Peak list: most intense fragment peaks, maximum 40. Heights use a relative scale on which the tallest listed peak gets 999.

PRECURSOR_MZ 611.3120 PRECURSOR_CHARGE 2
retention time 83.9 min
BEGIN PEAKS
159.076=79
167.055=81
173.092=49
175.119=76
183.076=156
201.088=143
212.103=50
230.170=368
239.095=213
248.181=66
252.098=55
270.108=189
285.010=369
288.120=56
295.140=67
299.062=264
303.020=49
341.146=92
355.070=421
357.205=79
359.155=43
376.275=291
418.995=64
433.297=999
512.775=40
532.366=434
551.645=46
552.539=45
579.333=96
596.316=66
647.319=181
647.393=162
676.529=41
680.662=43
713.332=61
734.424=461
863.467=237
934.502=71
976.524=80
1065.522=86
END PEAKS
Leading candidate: EASAESDVGK[TMT6plex] [99%]
Modifications: a TMT 6/10/11-plex tag on K10
Elemental formula: C47[13C]4H85N12[15N]O21
Bond coverage: 8 of 9
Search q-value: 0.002
Species: Homo sapiens
Measured neutral mass: 1220.609 Da
Marked peaks: y1 376.275, y2 433.297, y3 532.366, y4 647.393, y5 734.424, y6 863.467, y7 934.502, b2 201.088, b3 288.120, b4 359.155, b2-18 183.076, b3-18 270.108, b4-18 341.146, a2 173.092, AS internal 159.076, whole tag 230.170

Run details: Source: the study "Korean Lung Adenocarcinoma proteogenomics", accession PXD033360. Derived from Homo sapiens. Experimental condition: material: lung tissue; clinical group: never-smoker lung adenocarcinoma without EGFR or ALK alteration; extract: tryptic peptides, high-pH reversed-phase fraction, global proteome; fraction: 17. The sample was digested using trypsin. How were the spectra acquired? On Q Exactive, using HCD.